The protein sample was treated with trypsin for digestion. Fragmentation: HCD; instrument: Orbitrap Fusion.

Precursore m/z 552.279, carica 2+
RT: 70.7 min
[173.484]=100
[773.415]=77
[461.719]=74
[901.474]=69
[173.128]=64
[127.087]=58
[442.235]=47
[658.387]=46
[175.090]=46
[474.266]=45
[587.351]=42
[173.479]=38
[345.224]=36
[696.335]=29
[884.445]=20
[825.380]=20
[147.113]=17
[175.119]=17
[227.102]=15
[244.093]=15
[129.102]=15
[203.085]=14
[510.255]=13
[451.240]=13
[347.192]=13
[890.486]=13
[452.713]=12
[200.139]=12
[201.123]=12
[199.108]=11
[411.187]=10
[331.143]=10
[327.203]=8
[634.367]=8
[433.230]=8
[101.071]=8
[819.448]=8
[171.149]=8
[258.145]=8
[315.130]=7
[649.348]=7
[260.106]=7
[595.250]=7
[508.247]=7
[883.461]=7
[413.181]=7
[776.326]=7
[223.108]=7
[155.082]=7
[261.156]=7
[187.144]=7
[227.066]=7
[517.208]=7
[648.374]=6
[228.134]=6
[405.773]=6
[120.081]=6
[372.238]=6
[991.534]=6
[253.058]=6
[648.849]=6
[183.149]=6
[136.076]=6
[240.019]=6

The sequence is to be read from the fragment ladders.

At charge 2+, a precursor m/z of 552.279 gives a neutral mass of 1102.543 Da.

Reading from the C-terminal end, the y series starts at water plus a proton (19.018):
y1 175.119: +156.101 = R
y3 345.224: +170.105 = a mass that would fit A + V, or G + L/I
y4 474.266: +129.042 = E
y5 587.351: +113.085 = L/I
y6 658.387: +71.036 = A
y7 773.415: +115.028 = D
y8 901.474: +128.059 = Q
The last y ion falls 202.08 short of MH+, which corresponds to a mass that would fit A + M, or D + S, or T + T

Beginning at a proton (1.007), read the b ions from the N-terminus:
b2 203.085: +202.078 = a mass that would fit A + M, or D + S, or T + T
b3 331.143: +128.058 = Q
b? 517.208: +186.065 = a mass that would fit W, or A + D, or E + G

Partial sequence: (202.078 Da)QDALE(170.105 Da)R. L = Leu or Ile.

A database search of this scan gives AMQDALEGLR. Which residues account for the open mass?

202.078: AM, 202.078 by calculation
170.105: GL, 170.106 by calculation
Its calculated mass is 1102.544 Da, and the precursor gives 1102.543.

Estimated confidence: 99%
Assigned peaks: 101.07 [immonium Q]; 175.09 [a2]; 175.12 [y1]; 203.09 [b2]; 244.09 [internal QD]; 260.11 [internal MQ]; 315.13 [internal QDA]; 331.14 [b3]; 345.22 [y3]; 442.24 [y8-H2O++]; 451.24 [y8++]; 474.27 [y4]; 508.25 [y9-NH3++]; 517.21 [b5]; 587.35 [y5]; 658.39 [y6]; 773.42 [y7]; 883.46 [y8-H2O]; 884.45 [y8-NH3]; 901.47 [y8]
Probably mixed in: LTANAFLAQR [z=2] - 634.37 [y5]; 819.45 [y7]; 890.49 [y8]; 991.53 [y9]